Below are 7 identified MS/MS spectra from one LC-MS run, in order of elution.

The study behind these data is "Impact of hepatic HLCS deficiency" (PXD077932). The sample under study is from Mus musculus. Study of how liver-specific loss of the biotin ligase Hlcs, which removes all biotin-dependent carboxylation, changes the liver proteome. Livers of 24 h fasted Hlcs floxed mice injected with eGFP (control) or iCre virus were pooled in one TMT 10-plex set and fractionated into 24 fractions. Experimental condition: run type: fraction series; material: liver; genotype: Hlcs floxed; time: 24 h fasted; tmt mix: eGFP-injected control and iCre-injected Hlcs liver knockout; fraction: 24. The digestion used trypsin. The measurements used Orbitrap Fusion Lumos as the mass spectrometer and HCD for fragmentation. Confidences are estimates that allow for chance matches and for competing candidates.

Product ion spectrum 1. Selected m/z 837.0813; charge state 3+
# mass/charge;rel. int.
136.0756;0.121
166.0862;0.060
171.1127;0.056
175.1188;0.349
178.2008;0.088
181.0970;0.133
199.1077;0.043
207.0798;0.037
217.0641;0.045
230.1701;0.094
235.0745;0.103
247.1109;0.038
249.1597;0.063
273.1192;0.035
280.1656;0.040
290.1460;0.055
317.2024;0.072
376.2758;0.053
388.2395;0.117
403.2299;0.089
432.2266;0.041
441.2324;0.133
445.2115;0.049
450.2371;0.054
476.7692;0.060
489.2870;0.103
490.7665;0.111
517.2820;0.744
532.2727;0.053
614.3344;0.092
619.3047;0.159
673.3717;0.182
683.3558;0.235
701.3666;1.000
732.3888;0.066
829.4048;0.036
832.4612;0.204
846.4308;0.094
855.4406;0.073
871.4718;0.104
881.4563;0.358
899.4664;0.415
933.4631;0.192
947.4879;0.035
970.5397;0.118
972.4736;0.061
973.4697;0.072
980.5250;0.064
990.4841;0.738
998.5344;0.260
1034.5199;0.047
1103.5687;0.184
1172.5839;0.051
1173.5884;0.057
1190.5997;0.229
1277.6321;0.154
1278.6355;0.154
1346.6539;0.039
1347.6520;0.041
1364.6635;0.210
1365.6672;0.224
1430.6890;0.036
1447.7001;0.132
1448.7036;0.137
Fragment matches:
175.12 → y1
290.15 → y2
403.23 → y3
532.27 → y4
619.30 → y5
732.39 → y6
846.43 → y7
933.46 → y8
990.48 → y9
1103.57 → y10
1190.60 → y11
1277.63 → y12
1364.66 → y13
317.20 → b1
388.24 → b2
517.28 → b3
614.33 → b4
701.37 → b5
899.47 → b7
998.53 → b8
273.12 → y2-NH3
829.40 → y7-NH3
972.47 → y9-H2O
1172.58 → y11-H2O
1346.65 → y13-H2O
1447.70 → y14-CH4SO
683.36 → b5-H2O
881.46 → b7-H2O
980.53 → b8-H2O
489.29 → a3
673.37 → a5
871.47 → a7
970.54 → a8
171.11 → int LG
181.10 → int PT-H2O
199.11 → int PT
207.08 → int M[+15.9949]S-CO
217.06 → int M[+15.9949]S-H2O
235.07 → int M[+15.9949]S
247.11 → int VM[+15.9949]
445.21 → int PTVM[+15.9949]
230.17 → whole tag
973.47 → y9-H2O 13C
1173.59 → y11-H2O 13C
1278.64 → y12 13C
1347.65 → y13-H2O 13C
1365.67 → y13 13C
1448.70 → y14-CH4SO 13C
Ranking:
- [+229.1629]-SAEPSPTVM[+15.9949]SSSLGSNLSELDR (0.99)

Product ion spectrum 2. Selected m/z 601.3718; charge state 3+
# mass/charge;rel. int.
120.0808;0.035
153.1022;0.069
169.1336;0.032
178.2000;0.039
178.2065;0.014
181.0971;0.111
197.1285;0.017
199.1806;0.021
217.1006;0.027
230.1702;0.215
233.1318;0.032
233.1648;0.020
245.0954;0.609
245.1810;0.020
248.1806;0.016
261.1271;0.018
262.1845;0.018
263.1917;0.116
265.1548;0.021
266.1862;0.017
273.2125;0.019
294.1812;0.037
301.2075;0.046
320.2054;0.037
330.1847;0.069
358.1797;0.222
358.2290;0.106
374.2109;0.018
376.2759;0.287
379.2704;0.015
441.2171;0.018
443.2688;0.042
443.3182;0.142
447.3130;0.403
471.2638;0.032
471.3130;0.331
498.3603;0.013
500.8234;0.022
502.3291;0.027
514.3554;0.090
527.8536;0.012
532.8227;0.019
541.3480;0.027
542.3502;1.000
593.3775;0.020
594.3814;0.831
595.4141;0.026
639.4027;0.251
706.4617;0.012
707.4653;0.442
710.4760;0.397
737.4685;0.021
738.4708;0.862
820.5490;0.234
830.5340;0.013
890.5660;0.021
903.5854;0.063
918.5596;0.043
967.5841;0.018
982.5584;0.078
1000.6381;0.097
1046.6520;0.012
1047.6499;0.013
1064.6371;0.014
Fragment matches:
376.28 → y1
447.31 → y2
594.38 → y3
707.47 → y4
820.55 → y5
967.58 → y6
1064.64 → y7
532.82 → y7++
301.21 → b1
358.23 → b2
471.31 → b3
542.35 → b4
639.40 → b5
738.47 → b6
982.56 → b8
903.59 → y6-CH4SO
1000.64 → y7-CH4SO
500.82 → y7-CH4SO++
918.56 → b8-CH4SO
273.21 → a1
443.32 → a3
514.36 → a4
710.48 → a6
169.13 → int PV-CO
197.13 → int PV
217.10 → int PM[+15.9949]-CO
233.13 → int M[+15.9949]I-CO
245.10 → int PM[+15.9949]
261.13 → int M[+15.9949]I
294.18 → int PVP
358.18 → int PM[+15.9949]I
374.21 → int M[+15.9949]II
441.22 → int PVPM[+15.9949]
471.26 → int PM[+15.9949]II
120.08 → imm F
230.17 → whole tag
Ranking:
- [+229.1629]-AGLAPVPM[+15.9949]IIFAK[+229.1629] (0.99)

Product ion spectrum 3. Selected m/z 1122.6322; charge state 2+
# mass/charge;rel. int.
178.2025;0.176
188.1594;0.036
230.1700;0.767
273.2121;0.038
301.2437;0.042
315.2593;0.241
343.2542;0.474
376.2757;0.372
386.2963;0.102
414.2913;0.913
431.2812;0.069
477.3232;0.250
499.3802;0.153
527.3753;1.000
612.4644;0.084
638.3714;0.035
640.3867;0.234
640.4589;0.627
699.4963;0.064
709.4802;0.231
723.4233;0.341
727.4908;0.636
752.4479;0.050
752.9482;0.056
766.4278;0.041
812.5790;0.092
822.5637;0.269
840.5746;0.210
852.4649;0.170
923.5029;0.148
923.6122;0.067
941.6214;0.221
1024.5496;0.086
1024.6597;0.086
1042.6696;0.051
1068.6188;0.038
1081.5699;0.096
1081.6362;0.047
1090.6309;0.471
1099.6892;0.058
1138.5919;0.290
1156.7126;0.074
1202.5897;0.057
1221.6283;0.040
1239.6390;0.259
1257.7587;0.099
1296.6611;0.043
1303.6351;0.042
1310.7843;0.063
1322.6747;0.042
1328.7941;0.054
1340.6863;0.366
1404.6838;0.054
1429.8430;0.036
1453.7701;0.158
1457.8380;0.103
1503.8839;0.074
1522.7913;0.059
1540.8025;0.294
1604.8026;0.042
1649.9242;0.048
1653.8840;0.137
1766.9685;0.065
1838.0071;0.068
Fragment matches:
376.28 → y1
477.32 → y2
640.39 → y3
1202.59 → y9
1303.64 → y10
1404.68 → y11
1604.80 → y13
343.25 → b1
414.29 → b2
527.38 → b3
640.46 → b4
727.49 → b5
840.57 → b6
941.62 → b7
1042.67 → b8
1099.69 → b9
1156.71 → b10
1257.76 → b11
1328.79 → b12
1457.84 → b13
723.42 → y4-CH4SO
852.46 → y5-CH4SO
923.50 → y6-CH4SO
1024.55 → y7-CH4SO
1081.57 → y8-CH4SO
1138.59 → y9-CH4SO
1239.64 → y10-CH4SO
1340.69 → y11-CH4SO
1453.77 → y12-CH4SO
1540.80 → y13-CH4SO
1653.88 → y14-CH4SO
1766.97 → y15-CH4SO
1838.01 → y16-CH4SO
709.48 → b5-H2O
822.56 → b6-H2O
923.61 → b7-H2O
1024.66 → b8-H2O
1310.78 → b12-H2O
315.26 → a1
386.30 → a2
499.38 → a3
612.46 → a4
699.50 → a5
812.58 → a6
1429.84 → a13
1090.63 → precursor-CH4SO++
230.17 → whole tag
Ranking:
- [+229.1629]-LALLSLTTGGTAEM[+15.9949]YTK[+229.1629] (0.99)

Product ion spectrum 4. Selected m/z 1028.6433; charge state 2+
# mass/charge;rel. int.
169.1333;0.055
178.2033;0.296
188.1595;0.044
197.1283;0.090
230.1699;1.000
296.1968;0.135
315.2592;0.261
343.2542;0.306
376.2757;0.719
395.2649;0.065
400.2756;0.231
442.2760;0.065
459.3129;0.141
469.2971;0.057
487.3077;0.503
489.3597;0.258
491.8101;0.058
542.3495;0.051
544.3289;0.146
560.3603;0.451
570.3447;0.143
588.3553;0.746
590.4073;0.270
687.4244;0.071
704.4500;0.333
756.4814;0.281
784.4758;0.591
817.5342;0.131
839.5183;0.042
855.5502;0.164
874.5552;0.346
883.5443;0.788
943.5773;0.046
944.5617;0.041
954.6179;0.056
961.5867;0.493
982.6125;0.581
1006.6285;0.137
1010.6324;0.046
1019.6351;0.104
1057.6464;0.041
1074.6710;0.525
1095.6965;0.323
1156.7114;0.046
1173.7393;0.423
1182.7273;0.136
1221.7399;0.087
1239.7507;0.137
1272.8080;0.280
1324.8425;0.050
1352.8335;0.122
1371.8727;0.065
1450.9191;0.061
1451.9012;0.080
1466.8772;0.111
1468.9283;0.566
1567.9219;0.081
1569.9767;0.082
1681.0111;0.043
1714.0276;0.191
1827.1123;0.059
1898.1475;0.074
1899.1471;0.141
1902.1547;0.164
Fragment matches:
376.28 → y1
489.36 → y2
590.41 → y3
704.45 → y4
817.53 → y5
874.56 → y6
961.59 → y7
1074.67 → y8
1173.74 → y9
1272.81 → y10
1371.87 → y11
1468.93 → y12
1569.98 → y13
1714.03 → y15
343.25 → b1
400.28 → b2
487.31 → b3
588.36 → b4
784.48 → b6
883.54 → b7
982.61 → b8
1095.70 → b9
1182.73 → b10
1239.75 → b11
1352.83 → b12
1466.88 → b13
1567.92 → b14
1681.01 → b15
687.42 → y4-NH3
943.58 → y7-H2O
944.56 → y7-NH3
1057.65 → y8-NH3
1156.71 → y9-NH3
1450.92 → y12-H2O
1451.90 → y12-NH3
469.30 → b3-H2O
570.34 → b4-H2O
1221.74 → b11-H2O
315.26 → a1
459.31 → a3
560.36 → a4
756.48 → a6
855.55 → a7
954.62 → a8
1324.84 → a12
1019.64 → precursor-H2O++
169.13 → int PV-CO
197.13 → int PV
296.20 → int PVV
395.26 → int PVVV
230.17 → whole tag
Ranking:
- [+229.1629]-IGSTPVVVLSGLNTIK[+229.1629] (0.99)

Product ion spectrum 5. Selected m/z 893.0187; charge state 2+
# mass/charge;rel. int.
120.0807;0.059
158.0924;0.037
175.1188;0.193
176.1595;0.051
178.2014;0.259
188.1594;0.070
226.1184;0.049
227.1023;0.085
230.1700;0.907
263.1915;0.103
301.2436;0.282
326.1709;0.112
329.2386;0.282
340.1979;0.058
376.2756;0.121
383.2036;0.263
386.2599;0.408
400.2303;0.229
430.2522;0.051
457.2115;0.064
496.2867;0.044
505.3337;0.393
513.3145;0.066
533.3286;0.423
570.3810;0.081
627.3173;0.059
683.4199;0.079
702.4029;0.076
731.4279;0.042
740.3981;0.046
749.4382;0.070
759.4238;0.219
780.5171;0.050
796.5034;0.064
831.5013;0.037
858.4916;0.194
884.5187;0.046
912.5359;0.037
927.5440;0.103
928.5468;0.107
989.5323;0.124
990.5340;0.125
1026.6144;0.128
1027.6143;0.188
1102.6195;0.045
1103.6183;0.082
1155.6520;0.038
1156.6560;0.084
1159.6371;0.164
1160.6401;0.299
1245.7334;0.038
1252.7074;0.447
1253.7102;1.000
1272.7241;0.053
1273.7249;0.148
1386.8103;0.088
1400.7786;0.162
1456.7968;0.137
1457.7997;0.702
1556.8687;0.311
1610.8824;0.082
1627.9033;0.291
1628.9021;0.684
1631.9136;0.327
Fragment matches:
175.12 → y1
400.23 → y4
513.31 → y5
683.42 → y7
796.50 → y8
927.54 → y9
1026.61 → y10
1155.65 → y11
1252.71 → y12
1456.80 → y14
329.24 → b1
386.26 → b2
533.33 → b3
759.42 → b5
858.49 → b6
989.53 → b7
1102.62 → b8
1159.64 → b9
1272.72 → b10
158.09 → y1-NH3
383.20 → y4-NH3
496.29 → y5-NH3
301.24 → a1
505.33 → a3
731.43 → a5
226.12 → int PGA
326.17 → int PEV
457.21 → int PEVM
627.32 → int PEVMLG
120.08 → imm F
230.17 → whole tag
928.55 → y9 13C
990.53 → b7 13C
Ranking:
- [+229.1629]-VGFPEVMLGILPGAR (0.99)

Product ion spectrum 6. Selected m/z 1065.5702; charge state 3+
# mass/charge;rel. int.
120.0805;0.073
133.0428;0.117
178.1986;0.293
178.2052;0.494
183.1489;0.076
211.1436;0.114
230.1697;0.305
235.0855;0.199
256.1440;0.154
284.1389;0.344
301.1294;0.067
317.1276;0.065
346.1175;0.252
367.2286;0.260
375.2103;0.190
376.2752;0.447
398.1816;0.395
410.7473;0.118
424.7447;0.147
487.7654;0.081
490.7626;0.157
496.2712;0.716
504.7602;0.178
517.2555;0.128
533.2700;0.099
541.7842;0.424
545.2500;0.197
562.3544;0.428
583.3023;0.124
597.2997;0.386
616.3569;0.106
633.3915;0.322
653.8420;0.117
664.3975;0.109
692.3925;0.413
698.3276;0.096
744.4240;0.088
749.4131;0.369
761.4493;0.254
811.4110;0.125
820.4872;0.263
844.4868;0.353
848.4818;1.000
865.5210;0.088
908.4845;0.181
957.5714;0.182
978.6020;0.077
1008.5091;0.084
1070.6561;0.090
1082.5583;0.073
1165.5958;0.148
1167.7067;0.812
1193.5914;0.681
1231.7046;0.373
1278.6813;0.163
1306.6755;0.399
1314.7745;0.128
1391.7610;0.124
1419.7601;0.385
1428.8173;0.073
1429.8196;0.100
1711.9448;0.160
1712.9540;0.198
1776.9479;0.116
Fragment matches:
376.28 → y1
562.35 → y2
633.39 → y3
761.45 → y4
908.48 → y5
1231.70 → y8
616.36 → y8++
367.23 → b1
496.27 → b2
692.39 → b4
749.41 → b5
375.21 → b5++
848.48 → b6
424.74 → b6++
1008.51 → b7
504.76 → b7++
533.27 → b8++
1193.59 → b9
597.30 → b9++
1306.68 → b10
653.84 → b10++
1419.76 → b11
744.42 → y4-NH3
844.49 → y5-CH4SO
957.57 → y6-CH4SO
1070.66 → y7-CH4SO
1167.71 → y8-CH4SO
1314.77 → y9-CH4SO
1428.82 → y10-CH4SO
1711.94 → y12-CH4SO
1165.60 → y17-NH3++
664.40 → a4
820.49 → a6
1278.68 → a10
1391.76 → a11
183.15 → int IP-CO
211.14 → int IP
256.14 → int PW-CO
284.14 → int PW
301.13 → int WN
317.13 → int GVC[+57.0215]
346.12 → int C[+57.0215]GQ
398.18 → int PWN
545.25 → int PWNF
120.08 → imm F
133.04 → imm C(cam)
230.17 → whole tag
1429.82 → y10-CH4SO 13C
1712.95 → y12-CH4SO 13C
Ranking:
- [+229.1629]-HEPVGVC[+57.0215]GQIIPWNFPLLM[+15.9949]QAWK[+229.1629] (0.99)

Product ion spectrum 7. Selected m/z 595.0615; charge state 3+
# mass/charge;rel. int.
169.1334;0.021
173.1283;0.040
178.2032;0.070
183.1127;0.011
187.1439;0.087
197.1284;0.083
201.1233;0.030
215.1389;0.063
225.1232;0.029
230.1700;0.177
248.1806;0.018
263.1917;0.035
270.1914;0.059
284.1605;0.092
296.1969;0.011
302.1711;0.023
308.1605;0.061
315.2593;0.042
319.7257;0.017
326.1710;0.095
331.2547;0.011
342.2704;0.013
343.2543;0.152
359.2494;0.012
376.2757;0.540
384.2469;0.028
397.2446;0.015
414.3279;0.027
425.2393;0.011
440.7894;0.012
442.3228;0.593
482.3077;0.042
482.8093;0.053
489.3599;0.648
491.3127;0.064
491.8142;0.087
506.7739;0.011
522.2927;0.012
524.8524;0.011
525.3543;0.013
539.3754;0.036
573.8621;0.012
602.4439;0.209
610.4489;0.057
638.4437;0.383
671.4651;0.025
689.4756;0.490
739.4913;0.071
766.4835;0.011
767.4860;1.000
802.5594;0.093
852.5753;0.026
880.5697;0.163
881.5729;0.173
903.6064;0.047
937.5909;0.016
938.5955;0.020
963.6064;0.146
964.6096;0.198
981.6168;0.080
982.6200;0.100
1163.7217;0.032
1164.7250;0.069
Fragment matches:
376.28 → y1
489.36 → y2
602.44 → y3
689.48 → y4
802.56 → y5
903.61 → y6
343.25 → b1
442.32 → b2
539.38 → b3
638.44 → b4
767.49 → b5
880.57 → b6
981.62 → b7
359.25 → y1-NH3
671.47 → y4-H2O
963.61 → b7-H2O
1163.72 → b9-H2O
315.26 → a1
414.33 → a2
610.45 → a4
739.49 → a5
852.58 → a6
169.13 → int VP-CO
173.13 → int IS-CO
183.11 → int IS-H2O
187.14 → int IT-CO
197.13 → int VP
201.12 → int IS
215.14 → int IT
284.16 → int TIS-H2O
296.20 → int VPV
302.17 → int TIS
308.16 → int PVE-H2O
326.17 → int PVE
425.24 → int VPVE
230.17 → whole tag
881.57 → b6 13C
Ranking:
- [+229.1629]-IVPVEITISLLK[+229.1629] (0.99)